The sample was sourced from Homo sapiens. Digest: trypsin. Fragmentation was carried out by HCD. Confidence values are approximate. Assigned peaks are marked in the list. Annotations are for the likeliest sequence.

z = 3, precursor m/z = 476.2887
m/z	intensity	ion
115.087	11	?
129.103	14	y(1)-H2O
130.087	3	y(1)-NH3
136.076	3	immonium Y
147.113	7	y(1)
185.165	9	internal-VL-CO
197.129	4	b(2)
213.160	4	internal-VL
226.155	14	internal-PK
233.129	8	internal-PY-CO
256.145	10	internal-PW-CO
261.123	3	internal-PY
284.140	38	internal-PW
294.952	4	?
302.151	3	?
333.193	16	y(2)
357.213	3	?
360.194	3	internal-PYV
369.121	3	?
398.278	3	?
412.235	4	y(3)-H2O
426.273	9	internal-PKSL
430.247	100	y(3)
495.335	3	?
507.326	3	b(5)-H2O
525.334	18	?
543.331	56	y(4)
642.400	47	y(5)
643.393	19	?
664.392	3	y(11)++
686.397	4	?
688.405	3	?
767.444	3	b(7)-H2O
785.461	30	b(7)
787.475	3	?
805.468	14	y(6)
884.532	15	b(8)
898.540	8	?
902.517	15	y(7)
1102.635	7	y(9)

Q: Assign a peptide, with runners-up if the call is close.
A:
* VPKSLPYVLPWK (99%)

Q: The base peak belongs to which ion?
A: Ion: y(3). m/z: 430.247. Corresponds to the last 3 residues (PWK), charge 1+.